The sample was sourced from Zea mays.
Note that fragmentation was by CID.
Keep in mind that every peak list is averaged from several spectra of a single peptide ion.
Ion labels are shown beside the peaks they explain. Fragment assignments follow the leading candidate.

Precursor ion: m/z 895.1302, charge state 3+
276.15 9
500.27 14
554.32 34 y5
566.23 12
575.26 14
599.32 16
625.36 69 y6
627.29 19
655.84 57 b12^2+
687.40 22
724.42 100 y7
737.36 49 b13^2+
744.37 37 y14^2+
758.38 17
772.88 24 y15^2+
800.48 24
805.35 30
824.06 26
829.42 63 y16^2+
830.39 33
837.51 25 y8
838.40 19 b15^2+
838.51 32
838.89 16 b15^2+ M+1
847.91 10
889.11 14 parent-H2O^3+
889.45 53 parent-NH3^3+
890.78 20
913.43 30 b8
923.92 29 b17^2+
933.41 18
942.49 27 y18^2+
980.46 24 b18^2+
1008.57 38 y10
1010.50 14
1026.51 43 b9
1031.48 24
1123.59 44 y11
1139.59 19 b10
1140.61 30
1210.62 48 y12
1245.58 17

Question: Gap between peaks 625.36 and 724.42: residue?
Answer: Measured gap 99.06 versus residue mass 99.07: a match to valine (V).

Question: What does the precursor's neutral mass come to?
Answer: With 1.00728 as the proton mass, (m/z − 1.00728) × 3 = 2682.369 Da.

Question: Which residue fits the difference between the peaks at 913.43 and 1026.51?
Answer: A difference of 113.08 is observed; it matches leucine or isoleucine (L/I), residue mass 113.08.

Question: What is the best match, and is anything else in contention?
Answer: EMQAKPDLIIGNYSDGNLVATLLAH - very strong

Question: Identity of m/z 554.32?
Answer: It is y5 at m/z 554.32: the last 5 residues (TLLAH), charge 1+.